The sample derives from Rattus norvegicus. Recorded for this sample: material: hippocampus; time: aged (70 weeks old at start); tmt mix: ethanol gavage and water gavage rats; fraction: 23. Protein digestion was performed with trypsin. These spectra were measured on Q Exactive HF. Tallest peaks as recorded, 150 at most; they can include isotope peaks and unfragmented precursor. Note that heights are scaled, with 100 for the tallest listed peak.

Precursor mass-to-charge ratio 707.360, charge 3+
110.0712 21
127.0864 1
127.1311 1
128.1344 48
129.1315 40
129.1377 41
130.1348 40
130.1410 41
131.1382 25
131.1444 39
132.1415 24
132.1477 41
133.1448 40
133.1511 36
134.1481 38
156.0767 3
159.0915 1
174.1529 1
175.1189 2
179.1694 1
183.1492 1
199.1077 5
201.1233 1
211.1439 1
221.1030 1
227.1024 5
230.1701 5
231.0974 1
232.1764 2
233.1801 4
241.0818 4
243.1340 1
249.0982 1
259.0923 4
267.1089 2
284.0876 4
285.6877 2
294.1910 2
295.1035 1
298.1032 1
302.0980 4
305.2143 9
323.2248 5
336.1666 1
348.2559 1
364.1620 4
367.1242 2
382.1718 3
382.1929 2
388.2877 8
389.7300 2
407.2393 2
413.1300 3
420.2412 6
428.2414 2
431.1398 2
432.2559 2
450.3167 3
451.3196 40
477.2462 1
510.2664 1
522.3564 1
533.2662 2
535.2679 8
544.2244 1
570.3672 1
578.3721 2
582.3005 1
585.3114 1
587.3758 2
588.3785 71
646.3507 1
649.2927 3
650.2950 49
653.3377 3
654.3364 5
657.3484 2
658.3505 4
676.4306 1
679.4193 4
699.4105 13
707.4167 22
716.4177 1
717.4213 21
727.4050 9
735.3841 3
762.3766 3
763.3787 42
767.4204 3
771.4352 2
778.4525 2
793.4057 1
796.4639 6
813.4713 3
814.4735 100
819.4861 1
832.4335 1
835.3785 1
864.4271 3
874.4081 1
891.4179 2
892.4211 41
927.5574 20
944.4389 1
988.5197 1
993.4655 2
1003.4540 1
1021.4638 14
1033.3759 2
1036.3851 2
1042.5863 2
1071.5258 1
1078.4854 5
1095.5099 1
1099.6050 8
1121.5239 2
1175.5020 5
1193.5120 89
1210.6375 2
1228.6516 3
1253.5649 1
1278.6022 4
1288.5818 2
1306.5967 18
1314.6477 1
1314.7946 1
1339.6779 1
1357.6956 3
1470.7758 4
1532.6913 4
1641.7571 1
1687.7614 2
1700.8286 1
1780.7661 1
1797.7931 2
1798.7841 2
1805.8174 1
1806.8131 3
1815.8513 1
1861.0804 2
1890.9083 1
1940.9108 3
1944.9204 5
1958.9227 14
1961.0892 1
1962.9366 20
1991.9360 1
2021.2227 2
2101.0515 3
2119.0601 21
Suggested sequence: [+304.2071]-DDDIEEGDLPEHK[+304.2071]
Certainty: 99%
PTMs: a TMTpro tag on the N-terminus and a TMTpro tag on K13
Elemental formula: C78[13C]14H144N18[15N]4O34
Explained intensity: 82%
Bonds covered: 12 of 12
Taxon: Rattus norvegicus
Precursor neutral mass: 2119.058 Da
Stretches of unproven order: none
Marked peaks: 451.3196 [y1], 588.3785 [y2], 717.4213 [y3], 814.4735 [y4], 927.5574 [y5], 1042.5863 [y6], 1099.6050 [y7], 1228.6516 [y8], 1357.6956 [y9], 1470.7758 [y10], 793.4057 [y11 2+], 1700.8286 [y12], 420.2412 [b1], 535.2679 [b2], 650.2950 [b3], 763.3787 [b4], 892.4211 [b5], 1021.4638 [b6], 1078.4854 [b7], 1193.5120 [b8], 1306.5967 [b9], 1532.6913 [b11], 835.3785 [b12 2+], 570.3672 [y2-H2O], 699.4105 [y3-H2O], 796.4639 [y4-H2O], 1210.6375 [y8-H2O], 1339.6779 [y9-H2O], 874.4081 [b5-H2O], 1003.4540 [b6-H2O], 1175.5020 [b8-H2O], 1288.5818 [b9-H2O], 735.3841 [a4], 864.4271 [a5], 993.4655 [a6], 1278.6022 [a9], 183.1492 [int(LP-CO)], 199.1077 [int(PE-CO)], 211.1439 [int(LP)], 227.1024 [int(PE)], 231.0974 [int(EE-CO)], 241.0818 [int(EE-H2O)], 243.1340 [int(IE)], 249.0982 [int(EH-H2O)], 259.0923 [int(EE)], 267.1089 [int(EH)], 284.0876 [int(EGD-H2O)], 302.0980 [int(EGD)], 364.1620 [int(PEH)], 431.1398 [int(EEGD)], 477.2462 [int(LPEH)], 110.0712 [imm H], 305.2143 [intact tag], 127.1311 [reporter], 128.1344 [reporter], 129.1315 [reporter], 129.1377 [reporter], 130.1348 [reporter], 130.1410 [reporter], 131.1382 [reporter], 131.1444 [reporter], 132.1415 [reporter], 132.1477 [reporter], 133.1448 [reporter], 133.1511 [reporter], 134.1481 [reporter]